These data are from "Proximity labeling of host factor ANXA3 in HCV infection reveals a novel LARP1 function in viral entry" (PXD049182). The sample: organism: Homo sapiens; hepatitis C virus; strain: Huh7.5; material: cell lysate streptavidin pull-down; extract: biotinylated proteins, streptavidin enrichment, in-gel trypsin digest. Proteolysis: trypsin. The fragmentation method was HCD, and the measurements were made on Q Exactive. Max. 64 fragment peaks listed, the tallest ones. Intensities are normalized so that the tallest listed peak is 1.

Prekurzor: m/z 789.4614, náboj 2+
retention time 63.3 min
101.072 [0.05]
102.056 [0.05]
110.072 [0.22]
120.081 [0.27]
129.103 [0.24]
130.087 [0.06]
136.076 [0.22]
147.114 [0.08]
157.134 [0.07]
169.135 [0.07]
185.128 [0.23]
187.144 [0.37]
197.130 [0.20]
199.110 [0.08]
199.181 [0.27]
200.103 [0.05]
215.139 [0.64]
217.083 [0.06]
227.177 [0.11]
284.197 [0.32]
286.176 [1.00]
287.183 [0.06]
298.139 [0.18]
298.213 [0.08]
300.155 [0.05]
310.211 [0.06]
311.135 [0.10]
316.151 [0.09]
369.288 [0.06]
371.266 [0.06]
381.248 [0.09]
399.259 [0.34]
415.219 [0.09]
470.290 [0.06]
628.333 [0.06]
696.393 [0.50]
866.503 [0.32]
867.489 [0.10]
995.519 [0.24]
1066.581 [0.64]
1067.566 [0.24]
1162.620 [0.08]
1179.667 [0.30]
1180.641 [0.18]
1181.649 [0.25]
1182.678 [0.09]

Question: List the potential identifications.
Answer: TIAIIAEGIPEALTR(+10.01) (confidence 95%)

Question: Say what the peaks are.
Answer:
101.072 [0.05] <none>
102.056 [0.05] <Imm-E>
110.072 [0.22] <none>
120.081 [0.27] <none>
129.103 [0.24] <none>
130.087 [0.06] <none>
136.076 [0.22] <none>
147.114 [0.08] <none>
157.134 [0.07] <none>
169.135 [0.07] <none>
185.128 [0.23] <y1>
187.144 [0.37] <a2>
197.130 [0.20] <b2-H2O>
199.110 [0.08] <none>
199.181 [0.27] <internal-II-CO>
200.103 [0.05] <none>
215.139 [0.64] <b2>
217.083 [0.06] <none>
227.177 [0.11] <internal-II>
284.197 [0.32] <none>
286.176 [1.00] <b3>
287.183 [0.06] <none>
298.139 [0.18] <internal-PEA>
298.213 [0.08] <internal-IAI>
300.155 [0.05] <internal-EGI>
310.211 [0.06] <none>
311.135 [0.10] <none>
316.151 [0.09] <none>
369.288 [0.06] <none>
371.266 [0.06] <a4>
381.248 [0.09] <b4-H2O>
399.259 [0.34] <b4>
415.219 [0.09] <internal-EALT>
470.290 [0.06] <y4>
628.333 [0.06] <none>
696.393 [0.50] <y6>
866.503 [0.32] <y8>
867.489 [0.10] <none>
995.519 [0.24] <none>
1066.581 [0.64] <y10>
1067.566 [0.24] <none>
1162.620 [0.08] <y11-NH3>
1179.667 [0.30] <b12>
1180.641 [0.18] <none>
1181.649 [0.25] <none>
1182.678 [0.09] <none>

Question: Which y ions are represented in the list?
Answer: y1, y4, y6, y8 and y10.

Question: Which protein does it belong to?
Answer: ATP-citrate synthase (ACLY, P53396, Homo sapiens), residues 593 to 607.

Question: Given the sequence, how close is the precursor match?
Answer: theoretical_mz=789.4605; error=+1.2 ppm.

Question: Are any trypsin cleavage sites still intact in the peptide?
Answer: No missed cleavages.